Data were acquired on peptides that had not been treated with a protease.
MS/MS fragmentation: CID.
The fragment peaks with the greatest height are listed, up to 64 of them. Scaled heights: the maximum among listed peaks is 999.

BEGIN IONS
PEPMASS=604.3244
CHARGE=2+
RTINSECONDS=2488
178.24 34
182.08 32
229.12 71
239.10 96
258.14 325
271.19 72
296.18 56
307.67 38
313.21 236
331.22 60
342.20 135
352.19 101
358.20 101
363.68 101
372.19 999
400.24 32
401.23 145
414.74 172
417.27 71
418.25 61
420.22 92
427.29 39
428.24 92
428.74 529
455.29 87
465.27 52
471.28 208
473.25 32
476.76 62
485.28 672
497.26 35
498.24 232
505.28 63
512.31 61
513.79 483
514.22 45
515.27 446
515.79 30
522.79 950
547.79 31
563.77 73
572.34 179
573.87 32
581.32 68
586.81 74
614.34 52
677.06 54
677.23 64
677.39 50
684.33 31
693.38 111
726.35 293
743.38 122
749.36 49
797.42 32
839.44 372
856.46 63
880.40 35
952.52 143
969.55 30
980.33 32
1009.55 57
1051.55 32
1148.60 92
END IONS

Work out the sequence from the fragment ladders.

Precursor m/z = 604.3244, charge = 2+, neutral mass = 1206.634 Da.

We read the y series from the C-terminus, starting from water plus a proton (19.018):
y1 182.08: +163.06 = Y
y2 239.10: +57.02 = G
y3 352.19: +113.09 = L/I
y4 465.27: +113.08 = L/I
y6 693.38: +228.11 = a gap consistent with D + L/I, or E + V, or M + P
y? 1051.55: +358.17 = an open gap
Subtract the last y ion from the whole peptide (MH+): 156.09 = R

b series (read from the N-terminus; start 1.007, a proton):
b2 313.21: +312.20 = maybe R + R
b3 400.24: +87.03 = S
b4 515.27: +115.03 = D
b5 614.34: +99.07 = V
b6 743.38: +129.04 = E
b7 856.46: +113.08 = L/I
b8 969.55: +113.09 = L/I
Final b -> MH+ less water: 220.08 = a gap consistent with G + Y

b 313.21 plus y 1051.55 differs from the neutral mass plus two protons by 156.11 = R

Matched peptide: RRSDVEILGY. Calculated mass: 1206.636 Da. The ladders do not distinguish L from I.

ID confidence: almost certain, 99%
Labelled peaks: y1 at 182.08 | y2 at 239.10 | y3 at 352.19 | y4 at 465.27 | y6 at 693.38 | y9 at 1051.55 | b2 at 313.21 | b3 at 400.24 | b4 at 515.27 | b5 at 614.34 | b5 2+ at 307.67 | b6 at 743.38 | b6 2+ at 372.19 | b7 at 856.46 | b7 2+ at 428.74 | b8 at 969.55 | b8 2+ at 485.28 | b9 2+ at 513.79 | b2-NH3 at 296.18 | b4-H2O at 497.26 | b4-NH3 at 498.24 | b6-NH3 at 726.35 | b6-NH3 2+ at 363.68 | b7-NH3 at 839.44 | b7-NH3 2+ at 420.22 | b8-NH3 at 952.52 | b8-NH3 2+ at 476.76 | b9-NH3 at 1009.55 | b9-NH3 2+ at 505.28 | int. VE at 229.12 | int. VEI at 342.20 | int. VEIL at 455.29